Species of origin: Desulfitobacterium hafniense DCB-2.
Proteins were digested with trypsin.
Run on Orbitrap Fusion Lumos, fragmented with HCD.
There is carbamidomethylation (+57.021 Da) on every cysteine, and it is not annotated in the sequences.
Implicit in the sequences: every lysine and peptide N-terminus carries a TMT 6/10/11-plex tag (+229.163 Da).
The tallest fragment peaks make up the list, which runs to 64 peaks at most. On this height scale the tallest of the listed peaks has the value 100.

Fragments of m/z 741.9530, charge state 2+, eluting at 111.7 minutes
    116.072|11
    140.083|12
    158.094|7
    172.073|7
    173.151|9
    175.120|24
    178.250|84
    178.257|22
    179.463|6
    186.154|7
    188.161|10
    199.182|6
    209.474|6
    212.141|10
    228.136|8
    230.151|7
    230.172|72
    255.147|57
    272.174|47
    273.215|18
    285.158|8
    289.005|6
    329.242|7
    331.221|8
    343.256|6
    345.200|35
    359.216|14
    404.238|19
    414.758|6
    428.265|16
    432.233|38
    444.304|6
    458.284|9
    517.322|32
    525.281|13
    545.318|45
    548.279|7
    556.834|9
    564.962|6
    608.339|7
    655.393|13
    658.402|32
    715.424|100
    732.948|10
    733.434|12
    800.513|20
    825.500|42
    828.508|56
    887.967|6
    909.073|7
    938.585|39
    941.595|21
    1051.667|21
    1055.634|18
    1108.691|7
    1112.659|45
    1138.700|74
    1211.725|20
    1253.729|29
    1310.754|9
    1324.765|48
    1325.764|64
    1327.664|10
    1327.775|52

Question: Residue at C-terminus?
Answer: Arginine (R)

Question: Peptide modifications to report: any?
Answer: No.

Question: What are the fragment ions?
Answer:
158.094  y1-NH3
172.073  int(NG)
175.120  y1
228.136  int(LN)
230.172  intact tag
255.147  y2-NH3
272.174  y2
285.158  int(LNG)
345.200  b1
404.238  a2
428.265  y4
432.233  b2
517.322  a3
525.281  y5-NH3
545.318  b3
655.393  y6
658.402  b4
715.424  b5
732.948  precursor-H2O^2
733.434  precursor-NH3^2
800.513  a6
825.500  y8
828.508  b6
938.585  y9
941.595  b7
1051.667  y10
1055.634  b8
1112.659  b9
1138.700  y11
1211.725  b10

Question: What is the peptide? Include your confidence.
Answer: DSLLGILNGVPR
Certainty: 99%

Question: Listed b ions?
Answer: b1, b2, b3, b4, b5, b6, b7, b8, b9 and b10.

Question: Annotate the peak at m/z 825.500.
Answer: m/z 825.500 is labelled y8, which refers to the last 8 residues (GILNGVPR), charge 1+.

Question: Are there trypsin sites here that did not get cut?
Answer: None.